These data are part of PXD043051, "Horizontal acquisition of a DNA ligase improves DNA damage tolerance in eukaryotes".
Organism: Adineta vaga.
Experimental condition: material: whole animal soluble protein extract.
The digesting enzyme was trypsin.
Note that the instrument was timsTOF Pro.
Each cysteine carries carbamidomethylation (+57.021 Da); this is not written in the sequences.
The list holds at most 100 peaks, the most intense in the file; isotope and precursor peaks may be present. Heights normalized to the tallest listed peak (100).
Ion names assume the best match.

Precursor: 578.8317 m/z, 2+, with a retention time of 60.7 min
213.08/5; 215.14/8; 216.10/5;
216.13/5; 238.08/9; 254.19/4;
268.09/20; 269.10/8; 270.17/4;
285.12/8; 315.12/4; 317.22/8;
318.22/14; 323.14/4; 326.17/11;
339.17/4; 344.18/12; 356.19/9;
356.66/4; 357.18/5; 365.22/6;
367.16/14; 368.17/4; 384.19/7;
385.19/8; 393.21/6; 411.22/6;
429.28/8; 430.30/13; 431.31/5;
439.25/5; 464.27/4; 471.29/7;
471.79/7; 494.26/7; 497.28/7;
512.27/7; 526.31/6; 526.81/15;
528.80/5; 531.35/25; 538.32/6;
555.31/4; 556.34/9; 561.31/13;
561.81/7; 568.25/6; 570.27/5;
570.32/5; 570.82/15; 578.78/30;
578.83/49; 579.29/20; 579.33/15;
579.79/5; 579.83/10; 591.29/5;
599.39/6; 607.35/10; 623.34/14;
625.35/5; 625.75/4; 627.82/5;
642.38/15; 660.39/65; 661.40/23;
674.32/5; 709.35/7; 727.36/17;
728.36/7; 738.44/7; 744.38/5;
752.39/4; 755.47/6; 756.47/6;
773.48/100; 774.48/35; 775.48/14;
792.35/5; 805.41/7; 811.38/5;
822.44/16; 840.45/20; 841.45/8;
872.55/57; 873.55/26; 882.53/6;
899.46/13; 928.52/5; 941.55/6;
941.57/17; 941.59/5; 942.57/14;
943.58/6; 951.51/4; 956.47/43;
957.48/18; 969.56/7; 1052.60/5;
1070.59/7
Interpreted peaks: 317.22 (y3+), 430.30 (y4+), 531.35 (y5+), 660.39 (y6+), 773.48 (y7+), 872.55 (y8+), 941.57 (y9+), 471.29 (y9++), 216.10 (b2+), 285.12 (b3+), 384.19 (b4+), 497.28 (b5+), 727.36 (b7+), 840.45 (b8+), 642.38 (y6-H2O+), 755.47 (y7-H2O+), 1052.60 (y10-NH3+), 526.31 (y10-H2O++), 526.81 (y10-NH3++), 268.09 (b3-NH3+), 367.16 (b4-NH3+), 709.35 (b7-H2O+), 822.44 (b8-H2O+), 356.19 (a4+), 570.32 (prec-NH3++), 578.83 (prec++), 215.14 (int(TL)), 326.17 (int(IET-H2O)), 344.18 (int(IET)), 411.22 (int(S[Dehydrated]VIE)), 269.10 (b3-NH3+ 13C), 368.17 (b4-NH3+ 13C), 431.31 (y4+ 13C), 471.79 (y9++ 13C), 661.40 (y6+ 13C), 728.36 (b7+ 13C), 756.47 (y7-H2O+ 13C), 774.48 (y7+ 13C), 775.48 (y7+ 13C2), 841.45 (b8+ 13C), 873.55 (y8+ 13C), 942.57 (y9+ 13C), 943.58 (y9+ 13C2)
Candidates:
1. SQS[Dehydrated]VIETLIGK, probability 0.90
Mods: dehydration on S3; Elemental formula: C51H89N13O17; Calculated mass: 1155.6499 Da; Error: -0.9 ppm; Explained intensity: 61%; Cleavages seen: 7 of 10; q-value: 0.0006; Protein match: T-complex protein 1 subunit epsilon (EDS130_LOCUS21470, A0A814R956); Neutral mass: 1155.649 Da; Order not shown by the fragments: S1-Q2, I9-K11